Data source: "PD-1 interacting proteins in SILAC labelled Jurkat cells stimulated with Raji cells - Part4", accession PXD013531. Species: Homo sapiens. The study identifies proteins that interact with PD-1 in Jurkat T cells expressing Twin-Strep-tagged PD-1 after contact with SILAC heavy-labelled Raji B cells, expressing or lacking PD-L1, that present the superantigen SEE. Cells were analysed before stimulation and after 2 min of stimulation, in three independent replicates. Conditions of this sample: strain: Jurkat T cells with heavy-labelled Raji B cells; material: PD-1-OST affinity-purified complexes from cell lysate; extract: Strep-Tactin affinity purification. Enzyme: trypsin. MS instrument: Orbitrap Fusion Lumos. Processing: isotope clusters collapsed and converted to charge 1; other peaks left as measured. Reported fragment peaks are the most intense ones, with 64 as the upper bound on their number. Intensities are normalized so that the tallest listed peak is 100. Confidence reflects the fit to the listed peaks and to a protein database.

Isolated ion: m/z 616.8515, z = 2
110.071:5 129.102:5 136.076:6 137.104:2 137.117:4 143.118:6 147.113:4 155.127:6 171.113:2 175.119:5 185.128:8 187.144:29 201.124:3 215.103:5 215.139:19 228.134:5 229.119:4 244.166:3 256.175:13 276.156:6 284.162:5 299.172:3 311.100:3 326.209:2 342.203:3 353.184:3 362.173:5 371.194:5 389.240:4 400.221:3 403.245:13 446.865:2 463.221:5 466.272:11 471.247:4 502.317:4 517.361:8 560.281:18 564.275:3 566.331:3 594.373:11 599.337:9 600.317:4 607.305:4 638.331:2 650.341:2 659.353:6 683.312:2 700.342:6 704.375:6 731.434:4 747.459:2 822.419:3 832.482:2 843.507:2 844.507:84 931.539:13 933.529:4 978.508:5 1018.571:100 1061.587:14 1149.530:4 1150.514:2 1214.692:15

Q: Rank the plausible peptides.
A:
  TLSSPTEPVK[Label:13C(6)15N(2)]R[Label:13C(6)15N(4)] (almost certain)

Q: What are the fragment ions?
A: 185.128 y1 | 517.361 y4 | 747.459 y6 | 844.507 y7 | 931.539 y8 | 466.272 y8(2+) | 1018.571 y9 | 566.331 y10(2+) | 215.139 b2 | 284.162 b3-18 | 371.194 b4-18 | 187.144 a2 | 201.124 int. LS